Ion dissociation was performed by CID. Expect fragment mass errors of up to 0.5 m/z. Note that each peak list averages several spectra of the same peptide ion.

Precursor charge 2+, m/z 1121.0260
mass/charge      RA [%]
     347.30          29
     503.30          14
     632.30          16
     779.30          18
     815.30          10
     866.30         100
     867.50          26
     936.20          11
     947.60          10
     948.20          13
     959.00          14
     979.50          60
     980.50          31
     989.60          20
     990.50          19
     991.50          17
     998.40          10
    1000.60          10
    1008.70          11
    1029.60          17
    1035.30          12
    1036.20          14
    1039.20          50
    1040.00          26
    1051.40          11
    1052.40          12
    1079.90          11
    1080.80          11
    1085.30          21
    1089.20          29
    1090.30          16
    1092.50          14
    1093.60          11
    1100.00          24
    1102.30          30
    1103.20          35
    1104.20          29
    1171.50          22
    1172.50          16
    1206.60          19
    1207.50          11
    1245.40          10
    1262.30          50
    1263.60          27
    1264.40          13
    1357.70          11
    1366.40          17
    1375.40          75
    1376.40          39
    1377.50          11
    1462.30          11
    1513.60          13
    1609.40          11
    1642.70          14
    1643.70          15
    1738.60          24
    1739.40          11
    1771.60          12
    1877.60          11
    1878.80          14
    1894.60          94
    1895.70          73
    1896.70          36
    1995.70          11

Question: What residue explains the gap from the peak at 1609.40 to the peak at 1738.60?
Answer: Peak-to-peak difference 129.20; matches glutamate (E), residue mass 129.04.

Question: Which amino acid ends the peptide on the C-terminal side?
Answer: That is lysine (K).

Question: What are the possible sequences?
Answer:
1) AVAEVEEM[+15.9949]C[+57.0215]NILSM[+15.9949]EGVTVK, almost certain

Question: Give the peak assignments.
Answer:
y3: 347.30
y5: 503.30
y6: 632.30
y7: 779.30
y8: 866.30
y16^2: 936.20
y9: 979.50
y9 isotope: 980.50
y17^2: 1000.60
b9: 1035.30
y18^2: 1036.20
y19^2: 1085.30
y10: 1092.50
y10 isotope: 1093.60
y11: 1206.60
y11 isotope: 1207.50
b11-NH3: 1245.40
b11: 1262.30
y12: 1366.40
b12: 1375.40
b12 isotope: 1376.40
b13: 1462.30
y13: 1513.60
b14: 1609.40
y14: 1642.70
y14 isotope: 1643.70
b15: 1738.60
b15 isotope: 1739.40
y15: 1771.60
b17-NH3: 1877.60
b17: 1894.60
b17 isotope: 1895.70
b18: 1995.70

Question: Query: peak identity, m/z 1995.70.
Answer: The peak at m/z 1995.70 belongs to b18, i.e. the first 18 residues (AVAEVEEMCNILSMEGVT), charge 1+.